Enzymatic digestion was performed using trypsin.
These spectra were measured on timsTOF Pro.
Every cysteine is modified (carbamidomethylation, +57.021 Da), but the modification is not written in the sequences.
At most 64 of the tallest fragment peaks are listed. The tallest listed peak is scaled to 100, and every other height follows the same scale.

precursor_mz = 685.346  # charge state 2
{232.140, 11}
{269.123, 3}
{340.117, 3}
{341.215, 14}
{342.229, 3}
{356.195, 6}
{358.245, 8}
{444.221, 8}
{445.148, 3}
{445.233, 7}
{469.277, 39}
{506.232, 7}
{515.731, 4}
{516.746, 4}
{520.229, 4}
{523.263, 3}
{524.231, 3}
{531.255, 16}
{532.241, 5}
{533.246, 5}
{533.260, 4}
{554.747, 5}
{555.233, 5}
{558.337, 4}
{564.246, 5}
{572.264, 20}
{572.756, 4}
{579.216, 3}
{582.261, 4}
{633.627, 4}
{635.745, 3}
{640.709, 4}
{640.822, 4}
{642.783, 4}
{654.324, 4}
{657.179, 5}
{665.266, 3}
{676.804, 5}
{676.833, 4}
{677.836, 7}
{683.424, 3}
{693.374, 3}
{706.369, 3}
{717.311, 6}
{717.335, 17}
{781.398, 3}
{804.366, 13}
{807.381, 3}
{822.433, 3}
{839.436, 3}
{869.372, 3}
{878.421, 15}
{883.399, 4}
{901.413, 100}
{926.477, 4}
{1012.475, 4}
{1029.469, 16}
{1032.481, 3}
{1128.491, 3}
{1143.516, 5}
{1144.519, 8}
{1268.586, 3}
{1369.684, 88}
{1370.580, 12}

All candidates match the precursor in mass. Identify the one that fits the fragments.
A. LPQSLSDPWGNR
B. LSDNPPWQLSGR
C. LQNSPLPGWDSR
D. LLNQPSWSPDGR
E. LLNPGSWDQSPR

D

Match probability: 0.99
Ion assignments: y2 232.140, b3 341.215, int. LNQ 356.195, y4 444.221, b4 469.277, y9-H2O++ 506.232, y5 531.255, y10++ 572.264, parent-NH3++ 676.833, y6 717.335, y7 804.366, b7 839.436, y8-H2O 883.399, y8 901.413, b8 926.477, y9 1029.469, y10 1143.516, parent 1369.684